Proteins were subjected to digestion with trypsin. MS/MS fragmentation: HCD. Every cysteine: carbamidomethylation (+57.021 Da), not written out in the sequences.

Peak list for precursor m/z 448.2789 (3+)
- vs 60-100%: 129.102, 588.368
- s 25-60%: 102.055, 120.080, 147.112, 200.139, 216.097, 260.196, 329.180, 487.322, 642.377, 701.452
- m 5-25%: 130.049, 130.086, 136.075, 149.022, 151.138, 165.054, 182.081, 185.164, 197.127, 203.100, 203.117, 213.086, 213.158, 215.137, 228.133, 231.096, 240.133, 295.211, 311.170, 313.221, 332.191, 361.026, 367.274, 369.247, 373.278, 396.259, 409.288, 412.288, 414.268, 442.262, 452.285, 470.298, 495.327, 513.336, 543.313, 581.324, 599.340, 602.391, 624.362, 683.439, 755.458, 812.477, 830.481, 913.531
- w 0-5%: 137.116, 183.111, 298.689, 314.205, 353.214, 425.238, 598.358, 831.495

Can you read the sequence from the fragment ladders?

The precursor at m/z 448.2789, charge 3+, has a neutral mass of 1341.815 Da.

Stepping through the y ions from the C-terminus, beginning from water plus a proton (19.018):
y1 147.112: +128.094 = K
y2 260.196: +113.084 = L/I
y3 373.278: +113.082 = L/I
y4 487.322: +114.044 = N
y5 588.368: +101.046 = T
y6 701.452: +113.084 = L/I
Mass difference, last y ion to MH+: 641.37 = a stretch of undetermined residues

b ladder, read from the N-terminal end, beginning with a proton (1.007):
b2 200.139: +199.132 = a gap (could be A + K, in either order)
b3 313.221: +113.082 = L/I
b4 412.288: +99.067 = V
b5 513.336: +101.048 = T
b6 642.377: +129.041 = E
b7 755.458: +113.081 = L/I

Together the steps give (199.132 Da)LVTELTNLLK, with each open stretch written as its mass. L = Leu or Ile.

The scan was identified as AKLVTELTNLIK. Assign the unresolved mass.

- AK: calculated 199.132, observed 199.132
Total: 1341.823 Da calculated, 1341.815 Da from the precursor.

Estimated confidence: high, 99%
Interpreted peaks:
y1: 147.112
y2: 260.196
y3: 373.278
y4: 487.322
y5: 588.368
y6: 701.452
b2: 200.139
b3: 313.221
b4: 412.288
b5: 513.336
b6: 642.377
b7: 755.458
y1-H2O: 129.102
y1-NH3: 130.086
y4-NH3: 470.298
y6-H2O: 683.439
y7-H2O: 812.477
y8-H2O: 913.531
b2-NH3: 183.111
b3-H2O: 295.211
b5-H2O: 495.327
b6-H2O: 624.362
internal LV-CO: 185.164
internal LT-H2O: 197.127
internal TE-CO: 203.100
internal TE-H2O: 213.086
internal LV: 213.158
internal LT: 215.137
internal TN: 216.097
internal NL: 228.133
internal TE: 231.096
internal LTN-H2O: 311.170
internal LVT: 314.205
internal LTN: 329.180
internal LTNL: 442.262
immonium E: 102.055